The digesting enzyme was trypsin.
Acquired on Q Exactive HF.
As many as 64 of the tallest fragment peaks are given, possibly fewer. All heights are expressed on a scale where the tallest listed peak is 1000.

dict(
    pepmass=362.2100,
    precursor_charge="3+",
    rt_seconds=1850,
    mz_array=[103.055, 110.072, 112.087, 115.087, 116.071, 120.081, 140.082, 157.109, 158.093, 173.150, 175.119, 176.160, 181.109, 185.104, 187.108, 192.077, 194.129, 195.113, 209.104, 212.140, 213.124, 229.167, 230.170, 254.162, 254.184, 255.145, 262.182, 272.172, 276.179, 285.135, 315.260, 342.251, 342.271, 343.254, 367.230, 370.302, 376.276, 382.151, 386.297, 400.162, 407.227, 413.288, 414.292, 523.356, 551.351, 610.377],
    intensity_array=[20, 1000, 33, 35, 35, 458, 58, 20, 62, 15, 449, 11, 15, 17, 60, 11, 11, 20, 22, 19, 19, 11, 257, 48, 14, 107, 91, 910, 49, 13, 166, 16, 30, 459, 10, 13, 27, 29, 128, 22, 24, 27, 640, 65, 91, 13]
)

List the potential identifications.
(tmt)-LAHFDPR
Estimated probability: 98%

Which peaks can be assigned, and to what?
  110.072 imm H
  112.087 imm R-NH3
  120.081 imm F
  157.109 y1-H2O
  158.093 y1-NH3
  175.119 y1
  181.109 internal AH-CO
  209.104 internal AH
  230.170 whole tag
  254.162 y2-H2O
  255.145 y2-NH3
  272.172 y2
  276.179 b3²⁺
  285.135 internal HF
  315.260 a1
  343.254 b1
  386.297 a2
  400.162 internal HFD
  407.227 b5²⁺
  414.292 b2
  523.356 a3
  551.351 b3

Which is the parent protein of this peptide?
Glycerol-3-phosphate dehydrogenase [NAD(+)], cytoplasmic (Gpd1, P13707), residues 29 to 35.

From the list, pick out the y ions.
y1 and y2.

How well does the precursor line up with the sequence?
The calculated value is m/z 362.2082, and the resulting error is +4.9 ppm.